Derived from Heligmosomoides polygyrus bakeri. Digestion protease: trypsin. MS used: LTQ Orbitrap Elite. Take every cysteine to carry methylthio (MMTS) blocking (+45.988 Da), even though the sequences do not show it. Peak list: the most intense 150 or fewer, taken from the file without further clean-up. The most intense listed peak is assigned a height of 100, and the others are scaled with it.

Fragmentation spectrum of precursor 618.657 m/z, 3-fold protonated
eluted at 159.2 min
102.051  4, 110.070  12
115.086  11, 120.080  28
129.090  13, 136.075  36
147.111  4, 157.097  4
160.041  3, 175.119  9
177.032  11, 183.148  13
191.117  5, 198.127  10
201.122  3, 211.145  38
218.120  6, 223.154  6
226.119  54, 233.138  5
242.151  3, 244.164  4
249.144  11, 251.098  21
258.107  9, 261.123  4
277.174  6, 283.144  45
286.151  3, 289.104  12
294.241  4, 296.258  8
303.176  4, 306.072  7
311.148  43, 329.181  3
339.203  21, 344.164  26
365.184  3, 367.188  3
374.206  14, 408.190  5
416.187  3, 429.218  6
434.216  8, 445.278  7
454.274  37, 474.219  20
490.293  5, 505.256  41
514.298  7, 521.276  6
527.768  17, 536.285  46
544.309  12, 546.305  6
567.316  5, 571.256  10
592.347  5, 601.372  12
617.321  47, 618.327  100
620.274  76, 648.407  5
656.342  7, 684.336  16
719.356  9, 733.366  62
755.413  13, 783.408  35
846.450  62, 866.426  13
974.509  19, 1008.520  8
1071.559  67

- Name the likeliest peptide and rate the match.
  {"YFYPLVPQLIDAMQR": "98%"}

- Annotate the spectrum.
  immonium F at 120.08; immonium Y at 136.08; y1 at 175.12; internal-PL-CO at 183.15; internal-PL at 211.15; internal-PQ at 226.12; internal-QL at 242.15; internal-YP at 261.12; a2 at 283.14; y2-NH3 at 286.15; y2 at 303.18; internal-PQL at 339.20; y6++ at 367.19; internal-YPL at 374.21; internal-FYP at 408.19; y3 at 434.22; y4 at 505.26; internal-FYPL at 521.28; y9-NH3++ at 527.77; y9++ at 536.29; internal-PQLID at 567.32; b4 at 571.26; internal-PLVPQL at 648.41; a5 at 656.34; b5 at 684.34; y6 at 733.37; a6 at 755.41; b6 at 783.41; y7 at 846.45; y8 at 974.51; b8 at 1008.52; y9 at 1071.56